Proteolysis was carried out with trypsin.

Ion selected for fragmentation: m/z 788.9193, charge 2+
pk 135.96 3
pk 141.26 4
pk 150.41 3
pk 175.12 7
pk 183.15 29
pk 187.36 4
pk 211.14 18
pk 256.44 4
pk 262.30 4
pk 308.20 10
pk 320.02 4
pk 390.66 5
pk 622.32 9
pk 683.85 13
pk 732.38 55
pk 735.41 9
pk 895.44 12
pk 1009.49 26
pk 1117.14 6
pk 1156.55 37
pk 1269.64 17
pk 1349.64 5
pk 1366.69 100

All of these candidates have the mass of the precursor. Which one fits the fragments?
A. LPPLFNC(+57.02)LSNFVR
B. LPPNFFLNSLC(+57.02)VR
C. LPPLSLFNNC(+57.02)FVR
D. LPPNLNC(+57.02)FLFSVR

Option A, LPPLFNC(+57.02)LSNFVR. Matched b and y fragment ions: 12 for A, 7 for B, 8 for C and 7 for D.

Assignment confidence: 0.99
Marked peaks: y1 at 175.12, a2 at 183.15, b2 at 211.14, b3 at 308.20, y5 at 622.32, y11^2 at 683.85, y12^2 at 732.38, y6 at 735.41, y7 at 895.44, y8 at 1009.49, y9 at 1156.55, y10 at 1269.64, y11 at 1366.69